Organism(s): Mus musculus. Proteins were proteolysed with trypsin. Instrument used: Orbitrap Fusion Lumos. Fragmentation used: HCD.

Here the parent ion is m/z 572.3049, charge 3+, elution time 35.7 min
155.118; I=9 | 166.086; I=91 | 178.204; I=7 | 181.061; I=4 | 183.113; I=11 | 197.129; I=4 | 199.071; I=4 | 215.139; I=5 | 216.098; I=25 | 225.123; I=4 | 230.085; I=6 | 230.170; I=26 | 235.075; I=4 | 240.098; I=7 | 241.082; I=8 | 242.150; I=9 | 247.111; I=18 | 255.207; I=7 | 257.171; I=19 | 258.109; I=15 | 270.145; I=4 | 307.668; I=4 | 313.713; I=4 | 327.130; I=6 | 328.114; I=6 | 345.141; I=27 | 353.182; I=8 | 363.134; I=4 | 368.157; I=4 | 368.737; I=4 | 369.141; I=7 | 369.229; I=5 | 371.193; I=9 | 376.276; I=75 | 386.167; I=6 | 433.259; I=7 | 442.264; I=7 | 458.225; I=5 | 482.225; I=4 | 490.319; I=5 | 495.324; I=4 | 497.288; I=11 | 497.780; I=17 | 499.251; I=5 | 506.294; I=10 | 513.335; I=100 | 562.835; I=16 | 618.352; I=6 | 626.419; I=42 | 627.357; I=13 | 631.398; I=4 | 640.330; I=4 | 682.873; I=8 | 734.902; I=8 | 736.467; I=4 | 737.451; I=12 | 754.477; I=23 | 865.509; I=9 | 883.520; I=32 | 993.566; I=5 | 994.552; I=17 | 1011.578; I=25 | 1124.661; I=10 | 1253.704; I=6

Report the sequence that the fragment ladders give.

Precursor: m/z 572.3049; charge: 3+; neutral mass: 1713.893 Da.

y series from the C-terminal end, starting value H2O + H+ (19.018):
y1 376.276: +357.258 = K(+229.16)
y2 513.335: +137.059 = H
y3 626.419: +113.084 = L/I
y4 754.477: +128.058 = Q
y5 883.520: +129.043 = E
y6 1011.578: +128.058 = Q
y7 1124.661: +113.083 = L/I
y8 1253.704: +129.043 = E
How far from the last y ion to MH+? 461.20 = residues left unassigned

These steps get as far as [gap 461.20]ELQEQLHK[+229.1629], leaving the gaps open. Each L may be isoleucine.

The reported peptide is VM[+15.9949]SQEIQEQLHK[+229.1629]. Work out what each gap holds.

461.20: VM[+15.9949]SQ, 461.194 by calculation
The peptide's calculated mass is 1713.892 Da.

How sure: 99%
Marked peaks: 376.276 [y1+] | 513.335 [y2+] | 257.171 [y2++] | 626.419 [y3+] | 313.713 [y3++] | 754.477 [y4+] | 883.520 [y5+] | 442.264 [y5++] | 1011.578 [y6+] | 506.294 [y6++] | 1124.661 [y7+] | 562.835 [y7++] | 1253.704 [y8+] | 627.357 [y8++] | 734.902 [y10++] | 247.111 [b2+] | 495.324 [y2-H2O+] | 736.467 [y4-H2O+] | 737.451 [y4-NH3+] | 369.229 [y4-NH3++] | 865.509 [y5-H2O+] | 433.259 [y5-H2O++] | 993.566 [y6-H2O+] | 994.552 [y6-NH3+] | 497.288 [y6-H2O++] | 497.780 [y6-NH3++] | 618.352 [y8-H2O++] | 682.873 [y9-NH3++] | 183.113 [b2-CH4SO+] | 270.145 [b3-CH4SO+] | 640.330 [b6-CH4SO+] | 216.098 [internal SQ] | 235.075 [internal M[+15.9949]S] | 240.098 [internal QE-H2O] | 242.150 [internal IQ] | 258.109 [internal QE] | 327.130 [internal SQE-H2O] | 345.141 [internal SQE] | 353.182 [internal QEI-H2O] | 363.134 [internal M[+15.9949]SQ] | 368.157 [internal QEQ-H2O] | 371.193 [internal QEI] | 386.167 [internal QEQ] | 458.225 [internal SQEI] | 499.251 [internal QEIQ] | 230.170 [tag ion]